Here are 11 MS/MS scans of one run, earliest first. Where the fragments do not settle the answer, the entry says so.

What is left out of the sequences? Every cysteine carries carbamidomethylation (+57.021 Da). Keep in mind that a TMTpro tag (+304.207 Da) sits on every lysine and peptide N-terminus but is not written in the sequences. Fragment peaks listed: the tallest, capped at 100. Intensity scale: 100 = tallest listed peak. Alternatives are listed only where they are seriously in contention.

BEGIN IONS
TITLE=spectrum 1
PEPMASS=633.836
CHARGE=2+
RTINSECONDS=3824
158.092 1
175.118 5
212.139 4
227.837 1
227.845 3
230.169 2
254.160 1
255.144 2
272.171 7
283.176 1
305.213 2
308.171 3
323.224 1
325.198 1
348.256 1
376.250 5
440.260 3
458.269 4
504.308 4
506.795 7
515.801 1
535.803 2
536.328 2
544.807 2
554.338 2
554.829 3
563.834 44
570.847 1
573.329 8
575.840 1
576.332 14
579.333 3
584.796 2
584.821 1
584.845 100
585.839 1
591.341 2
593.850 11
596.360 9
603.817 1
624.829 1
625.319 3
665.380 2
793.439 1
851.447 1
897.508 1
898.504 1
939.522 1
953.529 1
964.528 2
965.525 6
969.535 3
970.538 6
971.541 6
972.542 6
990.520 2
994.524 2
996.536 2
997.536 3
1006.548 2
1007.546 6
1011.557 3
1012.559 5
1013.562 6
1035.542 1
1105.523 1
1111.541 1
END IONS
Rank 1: AQS[Phospho]PARPR (99%)
Chemical formula: C44[13C]7H89N16[15N]2O17P
Cleavages seen: 5 of 7
Precursor neutral mass: 1265.657 Da
Fragment ions:
mz,ion
158.092,y1-17
175.118,y1
254.160,y2-18
255.144,y2-17
272.171,y2
305.213,tag ion
325.198,internal PAR
348.256,a1
376.250,b1
504.308,b2
573.329,b3-98
579.333,y5-17
584.845,prec-98^2
596.360,y5
624.829,prec-18^2
625.319,prec-17^2
665.380,y6-98
793.439,y7-98

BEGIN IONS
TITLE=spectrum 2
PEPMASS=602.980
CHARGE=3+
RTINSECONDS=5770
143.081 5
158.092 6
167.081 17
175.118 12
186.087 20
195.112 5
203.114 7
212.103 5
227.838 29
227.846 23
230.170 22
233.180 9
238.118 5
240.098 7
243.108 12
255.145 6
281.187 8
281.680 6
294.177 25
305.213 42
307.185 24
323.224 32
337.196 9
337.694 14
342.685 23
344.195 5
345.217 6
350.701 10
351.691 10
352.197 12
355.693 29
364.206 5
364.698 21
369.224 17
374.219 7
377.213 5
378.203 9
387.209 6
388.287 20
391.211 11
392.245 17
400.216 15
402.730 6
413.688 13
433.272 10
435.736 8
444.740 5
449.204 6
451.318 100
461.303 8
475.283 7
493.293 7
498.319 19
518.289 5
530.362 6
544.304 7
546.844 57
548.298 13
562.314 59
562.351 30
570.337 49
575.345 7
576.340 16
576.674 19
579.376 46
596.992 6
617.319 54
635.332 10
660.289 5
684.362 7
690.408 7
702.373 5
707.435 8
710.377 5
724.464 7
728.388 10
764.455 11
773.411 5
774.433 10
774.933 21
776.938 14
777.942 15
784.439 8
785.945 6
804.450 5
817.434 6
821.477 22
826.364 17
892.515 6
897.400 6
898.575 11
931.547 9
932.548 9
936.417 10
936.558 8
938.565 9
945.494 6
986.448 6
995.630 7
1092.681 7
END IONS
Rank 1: STS[Phospho]PSAAGGQQK (98%)
Chemical formula: C60[13C]14H126N17[15N]4O28P
Cleavages seen: 9 of 11
Precursor neutral mass: 1805.918 Da
Fragment ions:
mz,ion
186.087,internal AGG
243.108,internal GGQ
281.680,y2-17^2
305.213,tag ion
374.219,y4-17^2
392.245,b1
402.730,y5-17^2
451.318,y1
475.283,b2-18
493.293,b2
562.314,b3-98
562.351,y2-17
579.376,y2
660.289,b3
690.408,y3-17
707.435,y3
764.455,y4
804.450,y5-17
817.434,b6-98
821.477,y5
826.364,b5-18
892.515,y6
897.400,b6-18
945.494,b8-98
986.448,b7

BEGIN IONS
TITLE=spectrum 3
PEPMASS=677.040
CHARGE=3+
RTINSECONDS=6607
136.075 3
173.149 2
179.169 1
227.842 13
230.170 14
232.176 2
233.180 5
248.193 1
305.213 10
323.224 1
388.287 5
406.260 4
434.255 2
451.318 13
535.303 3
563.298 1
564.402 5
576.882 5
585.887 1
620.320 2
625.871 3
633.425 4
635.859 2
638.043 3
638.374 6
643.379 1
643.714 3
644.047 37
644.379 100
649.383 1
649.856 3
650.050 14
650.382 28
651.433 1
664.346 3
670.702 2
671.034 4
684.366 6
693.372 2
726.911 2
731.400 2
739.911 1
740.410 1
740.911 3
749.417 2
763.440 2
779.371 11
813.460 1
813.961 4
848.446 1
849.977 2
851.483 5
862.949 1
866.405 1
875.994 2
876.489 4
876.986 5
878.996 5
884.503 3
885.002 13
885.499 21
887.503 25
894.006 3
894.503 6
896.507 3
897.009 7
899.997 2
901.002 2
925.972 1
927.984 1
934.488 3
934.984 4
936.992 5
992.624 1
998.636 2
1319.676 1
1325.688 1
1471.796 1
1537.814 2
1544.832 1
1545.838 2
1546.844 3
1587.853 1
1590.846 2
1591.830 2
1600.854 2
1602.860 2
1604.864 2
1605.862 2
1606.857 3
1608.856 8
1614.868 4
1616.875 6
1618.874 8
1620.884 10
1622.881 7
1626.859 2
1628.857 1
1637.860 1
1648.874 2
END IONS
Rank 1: TEEDSKS[Phospho]IK (98%)
Chemical formula: C66[13C]21H149N14[15N]6O31P
Cleavages seen: 8 of 8
Precursor neutral mass: 2028.098 Da
Fragment ions:
mz,ion
305.213,tag ion
406.260,b1
451.318,y1
535.303,b2
564.402,y2
576.882,y5-98^2
625.871,y5^2
633.425,y3-98
644.379,prec-98^3
649.856,b6^2
664.346,b3
671.034,prec-18^3
684.366,b7-98^2
731.400,y3
740.911,b8-98^2
763.440,y8-98^2
779.371,b4
866.405,b5

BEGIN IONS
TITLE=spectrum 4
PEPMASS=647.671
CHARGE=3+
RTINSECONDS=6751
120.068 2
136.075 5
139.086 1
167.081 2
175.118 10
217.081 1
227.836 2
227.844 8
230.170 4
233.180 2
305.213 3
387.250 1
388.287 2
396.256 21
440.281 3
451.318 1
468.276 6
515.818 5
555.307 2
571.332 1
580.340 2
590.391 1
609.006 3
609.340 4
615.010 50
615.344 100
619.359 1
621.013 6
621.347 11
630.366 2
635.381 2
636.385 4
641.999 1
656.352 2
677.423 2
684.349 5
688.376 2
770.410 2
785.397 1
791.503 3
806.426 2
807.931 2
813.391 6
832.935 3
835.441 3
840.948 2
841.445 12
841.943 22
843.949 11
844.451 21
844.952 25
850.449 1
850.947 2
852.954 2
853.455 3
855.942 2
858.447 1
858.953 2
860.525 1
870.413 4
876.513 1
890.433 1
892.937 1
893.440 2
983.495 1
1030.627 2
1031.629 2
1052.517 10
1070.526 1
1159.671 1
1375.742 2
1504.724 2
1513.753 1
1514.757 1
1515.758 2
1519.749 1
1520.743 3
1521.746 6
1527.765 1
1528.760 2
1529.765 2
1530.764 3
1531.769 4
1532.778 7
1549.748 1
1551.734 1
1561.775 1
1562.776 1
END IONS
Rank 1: YSEEGLS[Phospho]PSKR (99%)
Chemical formula: C69[13C]14H136N17[15N]4O29P
Cleavages seen: 8 of 10
Precursor neutral mass: 1939.991 Da
Fragment ions:
mz,ion
136.075,imm(Y)
175.118,y1
305.213,tag ion
387.250,y4-18^2
396.256,y4^2
440.281,a1
468.276,b1
515.818,y7-98^2
555.307,b2
580.340,y8-98^2
590.391,y2-17
615.010,prec-98^3
615.344,prec-98^3 isotope
656.352,a3
677.423,y3-17
684.349,b3
688.376,y10-98^2
785.397,a4
791.503,y4
813.391,b4
860.525,y5-98
870.413,b5
983.495,b6
1030.627,y7-98
1031.629,y7-98 isotope
1052.517,b7-98
1159.671,y8-98
1375.742,y10-98

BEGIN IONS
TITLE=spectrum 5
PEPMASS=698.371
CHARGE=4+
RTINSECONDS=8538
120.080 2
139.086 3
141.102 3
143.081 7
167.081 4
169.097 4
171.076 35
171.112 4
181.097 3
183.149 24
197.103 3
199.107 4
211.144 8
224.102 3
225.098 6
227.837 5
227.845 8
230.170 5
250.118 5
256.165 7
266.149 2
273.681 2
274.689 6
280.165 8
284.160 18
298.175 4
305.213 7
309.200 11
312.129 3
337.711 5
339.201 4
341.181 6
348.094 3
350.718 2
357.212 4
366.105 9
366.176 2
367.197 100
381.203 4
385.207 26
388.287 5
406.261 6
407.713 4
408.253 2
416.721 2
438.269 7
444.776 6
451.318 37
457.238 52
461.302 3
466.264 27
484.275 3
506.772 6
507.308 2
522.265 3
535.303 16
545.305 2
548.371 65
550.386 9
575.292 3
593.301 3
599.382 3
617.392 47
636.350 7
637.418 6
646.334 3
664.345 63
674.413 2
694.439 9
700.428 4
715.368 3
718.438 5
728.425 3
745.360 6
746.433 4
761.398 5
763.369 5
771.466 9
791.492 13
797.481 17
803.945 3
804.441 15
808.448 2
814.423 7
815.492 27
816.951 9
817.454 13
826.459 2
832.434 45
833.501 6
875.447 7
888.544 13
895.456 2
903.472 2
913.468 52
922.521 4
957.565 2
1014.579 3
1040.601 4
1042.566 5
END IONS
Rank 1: TEEPAPIPISHSATS[Phospho]PPGSVK (60%); or TEEPAPIPIS[Phospho]HSATSPPGSVK (15%); or TEEPAPIPISHS[Phospho]ATSPPGSVK (15%); or TEEPAPIPISHSAT[Phospho]SPPGSVK (5%)
Precursor neutral mass: 2789.455 Da
Fragment ions (best match):
mz,ion
266.149,internal PAP
280.165,internal PIS-18
298.175,internal PIS
305.213,tag ion
312.129,internal SHS
341.181,internal PGSV
348.094,internal TS[Phospho]P-18
366.105,internal TS[Phospho]P
406.261,b1
444.776,y6^2
451.318,y1
507.308,a2
522.265,internal PISHS
535.303,b2
550.386,y2
593.301,internal PISHSA
636.350,a3
637.418,y3
646.334,b3-18
664.345,b3
694.439,y4
761.398,b4
791.492,y5
804.441,a5
814.423,b5-18
832.434,b5
888.544,y6
957.565,y7-98
1014.579,a7
1042.566,b7

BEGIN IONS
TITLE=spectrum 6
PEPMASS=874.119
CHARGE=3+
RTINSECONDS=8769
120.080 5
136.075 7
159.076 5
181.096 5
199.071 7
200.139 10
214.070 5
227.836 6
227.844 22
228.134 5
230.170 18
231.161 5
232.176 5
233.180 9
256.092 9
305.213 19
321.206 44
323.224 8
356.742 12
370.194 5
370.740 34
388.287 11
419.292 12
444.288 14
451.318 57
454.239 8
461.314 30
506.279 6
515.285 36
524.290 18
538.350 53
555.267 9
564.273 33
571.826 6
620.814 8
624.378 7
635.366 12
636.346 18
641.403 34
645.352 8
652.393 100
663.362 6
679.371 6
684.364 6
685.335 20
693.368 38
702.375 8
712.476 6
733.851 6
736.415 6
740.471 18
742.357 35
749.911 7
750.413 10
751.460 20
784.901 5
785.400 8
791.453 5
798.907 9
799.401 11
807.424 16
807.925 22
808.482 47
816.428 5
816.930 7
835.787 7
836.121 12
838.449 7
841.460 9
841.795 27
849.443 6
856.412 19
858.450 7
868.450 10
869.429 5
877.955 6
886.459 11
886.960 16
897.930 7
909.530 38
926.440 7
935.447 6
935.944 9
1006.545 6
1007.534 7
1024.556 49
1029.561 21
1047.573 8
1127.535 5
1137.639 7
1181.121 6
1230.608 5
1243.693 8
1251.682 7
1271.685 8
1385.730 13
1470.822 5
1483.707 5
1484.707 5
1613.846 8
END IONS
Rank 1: RPT[Phospho]VSSDLENIDTGVNSK (99%)
Chemical formula: C95[13C]14H185N26[15N]4O41P
Cleavages seen: 14 of 17
Precursor neutral mass: 2619.335 Da
Fragment ions:
mz,ion
159.076,internal TG
200.139,internal NI-28
228.134,internal NI
231.161,b1^2
305.213,tag ion
321.206,b3-98^2
370.194,b3^2
370.740,b4-98^2
451.318,y1
454.239,b5-18^2
461.314,b1
515.285,b7-98^2
538.350,y2
555.267,b7-18^2
564.273,b7^2
571.826,b8-98^2
620.814,b8^2
635.366,y3-17
636.346,b9-98^2
641.403,b3-98
652.393,y3
685.335,b9^2
693.368,b10-98^2
740.471,b4-98
742.357,b10^2
749.911,b11-98^2
750.413,b11-98^2 isotope
751.460,y4
791.453,y5-17
807.424,b12-98^2
807.925,b12-98^2 isotope
808.482,y5
838.449,b4
841.460,prec-98^3
856.412,b12^2
868.450,prec-17^3
886.459,b14-98^2
886.960,b14-98^2 isotope
897.930,b13-18^2
909.530,y6
926.440,b14-18^2
935.447,b14^2
935.944,b14^2 isotope
1006.545,y7-18
1007.534,y7-17
1024.556,y7
1029.561,b7-98
1127.535,b7
1137.639,y8
1251.682,y9
1271.685,b9-98
1385.730,b10-98
1483.707,b10
1484.707,b10 isotope
1613.846,b12-98

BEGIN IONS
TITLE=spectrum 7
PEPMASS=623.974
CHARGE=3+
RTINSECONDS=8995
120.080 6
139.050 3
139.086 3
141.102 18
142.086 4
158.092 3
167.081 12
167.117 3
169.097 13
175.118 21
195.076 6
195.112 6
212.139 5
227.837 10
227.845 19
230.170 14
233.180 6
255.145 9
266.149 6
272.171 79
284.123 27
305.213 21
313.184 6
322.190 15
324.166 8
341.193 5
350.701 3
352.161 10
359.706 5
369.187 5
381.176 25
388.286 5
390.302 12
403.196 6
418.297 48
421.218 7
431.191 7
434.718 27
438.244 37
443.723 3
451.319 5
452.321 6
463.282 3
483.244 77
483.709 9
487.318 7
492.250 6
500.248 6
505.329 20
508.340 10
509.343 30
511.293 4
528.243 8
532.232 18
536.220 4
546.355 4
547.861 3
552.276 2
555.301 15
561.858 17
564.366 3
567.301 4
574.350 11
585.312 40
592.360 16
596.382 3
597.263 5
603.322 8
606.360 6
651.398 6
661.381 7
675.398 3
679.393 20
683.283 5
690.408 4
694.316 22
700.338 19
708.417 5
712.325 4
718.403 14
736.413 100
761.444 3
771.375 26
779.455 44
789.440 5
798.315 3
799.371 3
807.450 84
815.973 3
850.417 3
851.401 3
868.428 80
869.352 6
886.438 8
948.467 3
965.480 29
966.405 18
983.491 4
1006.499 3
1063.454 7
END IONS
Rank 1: LSSSGAPPADFPS[Phospho]PR (99%)
Chemical formula: C73[13C]7H126N19[15N]2O28P
Cleavages seen: 13 of 14
Precursor neutral mass: 1868.900 Da
Fragment ions:
mz,ion
120.080,imm(F)
141.102,internal AP-28
158.092,y1-17
167.117,internal PP-28
169.097,internal AP
175.118,y1
195.112,internal PP
255.145,y2-17
266.149,internal APP
272.171,y2
284.123,internal PAD
305.213,tag ion
341.193,y3-98
381.176,internal PPAD
390.302,a1
418.297,b1
431.191,internal PADF
434.718,y8-98^2
438.244,y4-98
483.244,y9-98^2
483.709,y8^2
487.318,b2-18
505.329,b2
528.243,internal PPADF
532.232,y9^2
536.220,y4
564.366,a3
574.350,b3-18
585.312,y5-98
592.360,b3
651.398,a4
661.381,b4-18
679.393,b4
683.283,y5
700.338,y6-98
708.417,a5
718.403,b5-18
736.413,b5
771.375,y7-98
779.455,a6
789.440,b6-18
798.315,y6
807.450,b6
868.428,y8-98
869.352,y7
965.480,y9-98
966.405,y8
1063.454,y9

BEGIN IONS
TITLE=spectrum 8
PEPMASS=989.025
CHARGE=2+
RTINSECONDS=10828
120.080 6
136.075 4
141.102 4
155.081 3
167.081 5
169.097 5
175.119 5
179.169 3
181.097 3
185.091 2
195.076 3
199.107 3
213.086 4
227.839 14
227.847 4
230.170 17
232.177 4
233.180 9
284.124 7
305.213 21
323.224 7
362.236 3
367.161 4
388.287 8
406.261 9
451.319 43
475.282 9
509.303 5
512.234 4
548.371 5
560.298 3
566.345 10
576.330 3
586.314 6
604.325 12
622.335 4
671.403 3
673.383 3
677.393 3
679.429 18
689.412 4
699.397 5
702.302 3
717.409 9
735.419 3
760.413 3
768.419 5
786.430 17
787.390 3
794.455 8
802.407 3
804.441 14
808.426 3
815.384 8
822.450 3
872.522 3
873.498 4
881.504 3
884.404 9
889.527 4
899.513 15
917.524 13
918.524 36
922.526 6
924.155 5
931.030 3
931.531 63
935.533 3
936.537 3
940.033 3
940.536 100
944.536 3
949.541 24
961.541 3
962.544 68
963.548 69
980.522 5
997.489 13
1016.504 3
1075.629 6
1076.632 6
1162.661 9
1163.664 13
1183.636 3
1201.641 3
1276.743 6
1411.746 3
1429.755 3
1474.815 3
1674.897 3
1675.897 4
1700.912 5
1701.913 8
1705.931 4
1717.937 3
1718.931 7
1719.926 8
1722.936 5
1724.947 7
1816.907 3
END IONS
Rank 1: TS[Phospho]EISIPADLDK (98%)
Chemical formula: C71[13C]14H144N15[15N]4O31P
Cleavages seen: 9 of 11
Precursor neutral mass: 1976.035 Da
Fragment ions:
mz,ion
284.124,internal PAD
305.213,tag ion
406.261,b1
451.319,y1
475.282,b2-98
512.234,internal PADLD
566.345,y2
604.325,b3-98
679.429,y3
702.302,b3
717.409,b4-98
787.390,a4
794.455,y4
804.441,b5-98
815.384,b4
884.404,b5-18
917.524,b6-98
940.033,prec-98^2
944.536,y6-18
962.544,y6
963.548,y6 isotope
997.489,b6-18
1075.629,y7
1076.632,y7 isotope
1162.661,y8

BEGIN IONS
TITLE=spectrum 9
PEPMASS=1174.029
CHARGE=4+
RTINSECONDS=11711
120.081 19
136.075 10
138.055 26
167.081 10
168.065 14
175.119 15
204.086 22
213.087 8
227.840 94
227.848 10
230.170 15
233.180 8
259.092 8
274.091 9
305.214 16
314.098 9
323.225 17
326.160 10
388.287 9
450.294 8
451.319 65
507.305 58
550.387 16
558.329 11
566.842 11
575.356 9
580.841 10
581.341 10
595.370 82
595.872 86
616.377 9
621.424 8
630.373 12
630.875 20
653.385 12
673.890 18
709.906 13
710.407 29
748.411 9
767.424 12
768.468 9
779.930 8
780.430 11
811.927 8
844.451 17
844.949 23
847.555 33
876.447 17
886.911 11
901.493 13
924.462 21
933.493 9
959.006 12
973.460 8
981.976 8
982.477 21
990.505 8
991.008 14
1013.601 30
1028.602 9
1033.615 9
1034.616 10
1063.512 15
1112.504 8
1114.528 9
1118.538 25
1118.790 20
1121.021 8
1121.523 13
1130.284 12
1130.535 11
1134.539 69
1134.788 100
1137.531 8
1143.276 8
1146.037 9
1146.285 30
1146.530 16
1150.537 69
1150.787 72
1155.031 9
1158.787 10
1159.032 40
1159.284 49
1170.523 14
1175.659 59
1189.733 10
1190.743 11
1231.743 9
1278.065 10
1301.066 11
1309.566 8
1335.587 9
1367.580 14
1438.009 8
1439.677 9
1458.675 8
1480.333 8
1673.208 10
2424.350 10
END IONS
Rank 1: NRPLLDFVSM[Oxidation]EELNDM[Oxidation]DDYDS[Phospho]EDDNDWRPTVVK (55%); or NRPLLDFVSM[Oxidation]EELNDM[Oxidation]DDY[Phospho]DSEDDNDWRPTVVK (35%)
Precursor neutral mass: 4692.087 Da
Fragment ions (best match):
mz,ion
120.081,imm(F)
136.075,imm(Y)
305.214,tag ion
451.319,y1
507.305,b6^2
550.387,y2
558.329,b2-17
575.356,b2
580.841,b7^2
581.341,b7^2 isotope
595.370,y7^2
595.872,y7^2 isotope
630.373,b8^2
673.890,b9^2
709.906,y9^2
767.424,y10^2
768.468,b4-17
811.927,b11^2
847.555,y5
876.447,b12^2
1013.601,b6
1189.733,y7
1190.743,y7 isotope

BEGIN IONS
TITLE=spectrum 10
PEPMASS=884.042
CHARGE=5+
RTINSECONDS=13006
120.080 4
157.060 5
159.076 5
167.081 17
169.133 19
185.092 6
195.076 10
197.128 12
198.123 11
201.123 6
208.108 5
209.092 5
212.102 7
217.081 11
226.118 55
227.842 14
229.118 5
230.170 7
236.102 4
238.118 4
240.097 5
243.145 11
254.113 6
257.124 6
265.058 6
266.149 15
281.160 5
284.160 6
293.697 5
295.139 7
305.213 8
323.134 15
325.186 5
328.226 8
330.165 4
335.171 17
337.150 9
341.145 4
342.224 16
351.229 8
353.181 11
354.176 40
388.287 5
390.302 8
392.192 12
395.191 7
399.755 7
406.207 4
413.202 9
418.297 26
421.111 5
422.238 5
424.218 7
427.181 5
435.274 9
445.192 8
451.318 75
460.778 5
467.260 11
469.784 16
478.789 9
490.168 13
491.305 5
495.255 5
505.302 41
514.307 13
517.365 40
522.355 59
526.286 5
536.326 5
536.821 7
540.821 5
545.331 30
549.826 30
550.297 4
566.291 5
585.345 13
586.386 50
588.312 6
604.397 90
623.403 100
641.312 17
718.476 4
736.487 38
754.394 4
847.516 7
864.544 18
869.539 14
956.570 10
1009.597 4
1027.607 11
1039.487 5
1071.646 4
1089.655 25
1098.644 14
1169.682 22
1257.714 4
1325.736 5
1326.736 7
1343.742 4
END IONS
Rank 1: LVSPPASAAASSPSSS[Phospho]PS[Phospho]PQPVSELDLSSEPQQLTAK (20%); or LVSPPASAAASSPS[Phospho]SS[Phospho]PSPQPVSELDLSSEPQQLTAK (5%); or LVSPPASAAASSPS[Phospho]SSPS[Phospho]PQPVSELDLSSEPQQLTAK (5%); or LVSPPASAAASSPSS[Phospho]S[Phospho]PSPQPVSELDLSSEPQQLTAK (5%)
Precursor neutral mass: 4415.174 Da
Fragment ions (best match):
mz,ion
159.076,internal AS
167.081,internal SP-18
169.133,internal PV-28
185.092,internal SP
197.128,internal PV
198.123,internal PQ-28
201.123,internal LS
217.081,internal SE
226.118,internal PQ
229.118,internal LD
257.124,internal QQ
265.058,internal S[Phospho]P
266.149,internal PPA
284.160,internal VSP
305.213,tag ion
325.186,internal QPV
330.165,internal SEL
353.181,internal SPPA
354.176,internal PQQ
390.302,a1
413.202,internal PVSE
418.297,b1
422.238,internal PQPV
424.218,internal PPASA
445.192,internal SELD
451.318,y1
467.260,internal PQQL
490.168,internal PS[Phospho]PQ
495.255,internal PPASAA
517.365,b2
522.355,y2
526.286,internal PVSEL
536.326,y7-18^2
536.821,y7-17^2
545.331,y7^2
586.386,b3-18
604.397,b3
623.403,y3
641.312,internal PVSELD
718.476,y4-18
736.487,y4
847.516,y5-17
864.544,y5
869.539,b6
956.570,b7
1009.597,b8-18
1027.607,b8
1071.646,y7-18
1089.655,y7
1098.644,b9
1169.682,b10
1325.736,b12-18
1326.736,b12-18 isotope
1343.742,b12

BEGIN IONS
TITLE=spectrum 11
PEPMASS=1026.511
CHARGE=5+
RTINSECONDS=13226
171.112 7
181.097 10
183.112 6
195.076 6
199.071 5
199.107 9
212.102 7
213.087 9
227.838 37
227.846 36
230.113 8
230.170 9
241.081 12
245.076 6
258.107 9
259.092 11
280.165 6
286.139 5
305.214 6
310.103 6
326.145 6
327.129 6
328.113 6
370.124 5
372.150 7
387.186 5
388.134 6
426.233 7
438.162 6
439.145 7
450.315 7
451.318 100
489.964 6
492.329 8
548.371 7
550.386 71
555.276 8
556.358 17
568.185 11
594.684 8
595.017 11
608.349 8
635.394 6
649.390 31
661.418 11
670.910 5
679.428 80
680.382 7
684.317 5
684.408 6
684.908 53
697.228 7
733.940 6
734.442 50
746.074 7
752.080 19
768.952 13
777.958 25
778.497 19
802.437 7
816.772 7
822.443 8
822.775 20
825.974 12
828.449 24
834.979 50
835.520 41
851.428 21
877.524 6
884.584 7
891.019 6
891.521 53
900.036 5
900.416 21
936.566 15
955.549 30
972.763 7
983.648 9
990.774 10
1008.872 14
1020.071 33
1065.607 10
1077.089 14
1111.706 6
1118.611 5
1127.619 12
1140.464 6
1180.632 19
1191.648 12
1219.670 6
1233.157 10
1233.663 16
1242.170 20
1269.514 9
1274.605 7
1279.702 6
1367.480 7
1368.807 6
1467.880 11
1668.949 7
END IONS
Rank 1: FKVQGEAVSNIQENTQTPTVQEES[Phospho]EEEEVDETGVEVK (65%); or FKVQGEAVSNIQENTQTPT[Phospho]VQEESEEEEVDETGVEVK (25%); or FKVQGEAVSNIQENTQT[Phospho]PTVQEESEEEEVDETGVEVK (5%)
Precursor neutral mass: 5127.519 Da
Fragment ions (best match):
mz,ion
171.112,internal AV
181.097,internal TP-18
199.107,internal TP
212.102,internal TQ-18
230.113,internal TQ
241.081,internal EE-18
245.076,internal DE
258.107,internal QE
259.092,internal EE
286.139,internal GVE
305.214,tag ion
370.124,internal EEE-18
372.150,internal QEN
387.186,internal EAVS
388.134,internal EEE
426.233,internal PTVQ
451.318,y1
492.329,b3^2
550.386,y2
555.276,internal PTVQE
556.358,b4^2
649.390,b6^2
661.418,y3-18
679.428,y3
684.317,internal PTVQEE
684.908,b7^2
734.442,b8^2
768.952,b9-18^2
777.958,b9^2
778.497,y4
825.974,b10-18^2
834.979,b10^2
835.520,y5
884.584,b2
891.521,b11^2
936.566,y6
955.549,b12^2
983.648,b3
1020.071,b13^2
1065.607,y7
1077.089,b14^2
1111.706,b4
1118.611,b15-18^2
1127.619,b15^2
1180.632,y8
1191.648,b16^2
1233.157,b17-18^2
1233.663,b17-17^2
1242.170,b17^2
1274.605,y20-98^2
1279.702,y9
1368.807,b7
1467.880,b8
1668.949,b10

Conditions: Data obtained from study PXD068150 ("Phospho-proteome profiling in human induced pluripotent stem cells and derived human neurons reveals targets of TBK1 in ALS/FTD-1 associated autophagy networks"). The sample material stems from Homo sapiens. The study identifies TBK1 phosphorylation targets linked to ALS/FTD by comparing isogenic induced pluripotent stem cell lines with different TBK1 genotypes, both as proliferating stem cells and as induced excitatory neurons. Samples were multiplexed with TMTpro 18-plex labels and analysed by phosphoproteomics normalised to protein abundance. Sample conditions: method: TMTpro 18-plex, Orbitrap HCD MS2. Enzyme: trypsin. How were the ions fragmented? By HCD.